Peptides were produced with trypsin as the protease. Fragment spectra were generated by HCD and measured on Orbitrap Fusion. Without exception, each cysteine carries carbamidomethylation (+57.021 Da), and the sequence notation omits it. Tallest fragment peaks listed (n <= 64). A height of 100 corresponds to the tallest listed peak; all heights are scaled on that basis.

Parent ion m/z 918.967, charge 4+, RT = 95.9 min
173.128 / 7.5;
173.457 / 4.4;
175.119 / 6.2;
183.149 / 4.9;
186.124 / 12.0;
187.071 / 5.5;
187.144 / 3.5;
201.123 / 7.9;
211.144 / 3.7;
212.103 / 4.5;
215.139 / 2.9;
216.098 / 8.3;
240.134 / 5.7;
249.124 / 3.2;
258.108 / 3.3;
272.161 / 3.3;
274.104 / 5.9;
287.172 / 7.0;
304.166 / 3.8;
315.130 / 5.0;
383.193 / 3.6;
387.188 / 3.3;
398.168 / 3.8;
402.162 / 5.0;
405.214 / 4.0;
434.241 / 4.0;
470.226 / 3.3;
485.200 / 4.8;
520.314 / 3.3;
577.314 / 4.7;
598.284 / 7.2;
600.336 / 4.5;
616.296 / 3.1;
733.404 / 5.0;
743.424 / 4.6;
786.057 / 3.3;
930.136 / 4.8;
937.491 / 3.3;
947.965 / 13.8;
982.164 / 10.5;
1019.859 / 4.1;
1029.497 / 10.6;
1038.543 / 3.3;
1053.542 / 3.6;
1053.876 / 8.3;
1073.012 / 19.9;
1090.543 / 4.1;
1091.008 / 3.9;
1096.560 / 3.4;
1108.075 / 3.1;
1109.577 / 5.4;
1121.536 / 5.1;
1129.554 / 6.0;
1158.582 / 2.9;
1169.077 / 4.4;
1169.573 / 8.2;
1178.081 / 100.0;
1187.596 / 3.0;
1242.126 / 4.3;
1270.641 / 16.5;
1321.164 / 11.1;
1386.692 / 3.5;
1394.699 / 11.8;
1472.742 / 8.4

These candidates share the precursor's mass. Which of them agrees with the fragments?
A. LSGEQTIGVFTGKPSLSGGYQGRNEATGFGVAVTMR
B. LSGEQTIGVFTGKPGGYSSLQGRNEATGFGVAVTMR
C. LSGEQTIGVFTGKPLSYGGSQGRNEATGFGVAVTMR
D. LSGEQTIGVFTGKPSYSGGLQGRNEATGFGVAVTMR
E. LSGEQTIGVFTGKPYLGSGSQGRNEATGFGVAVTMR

C fits best. b and y ions matched in the spectrum: 21 for A, 20 for B, 23 for C, 20 for D and 20 for E.

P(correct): 0.99
What each peak is:
* 173.128 = a(2)
* 175.119 = y(1)
* 183.149 = int(PL-CO)
* 186.124 = int(GK)
* 187.071 = int(GE)
* 187.144 = int(TI-CO)
* 201.123 = b(2)
* 211.144 = int(PL)
* 215.139 = int(TI)
* 216.098 = int(SQ)
* 240.134 = b(3)-H2O
* 249.124 = int(FT)
* 258.108 = int(EQ)
* 272.161 = int(TIG)
* 274.104 = int(SGE)
* 287.172 = int(TGK)
* 304.166 = int(GVF)
* 315.130 = int(GEQ)
* 387.188 = b(4)
* 402.162 = int(SGEQ)
* 405.214 = int(GVFT)
* 434.241 = int(FTGK)
* 577.314 = y(5)
* 598.284 = b(6)-H2O
* 616.296 = b(6)
* 733.404 = y(7)
* 930.136 = y(27) 3+
* 937.491 = y(9)
* 947.965 = y(19) 2+
* 982.164 = y(29) 3+
* 1019.859 = y(30) 3+
* 1029.497 = y(20) 2+
* 1038.543 = y(10)
* 1053.542 = y(31) 3+
* 1053.876 = y(31) 3+ isotope
* 1073.012 = y(21) 2+
* 1109.577 = y(11)
* 1129.554 = y(22) 2+
* 1169.077 = y(23)-H2O 2+
* 1169.573 = y(23)-NH3 2+
* 1178.081 = y(23) 2+
* 1242.126 = y(24) 2+
* 1270.641 = y(25) 2+
* 1321.164 = y(26) 2+
* 1394.699 = y(27) 2+
* 1472.742 = y(29) 2+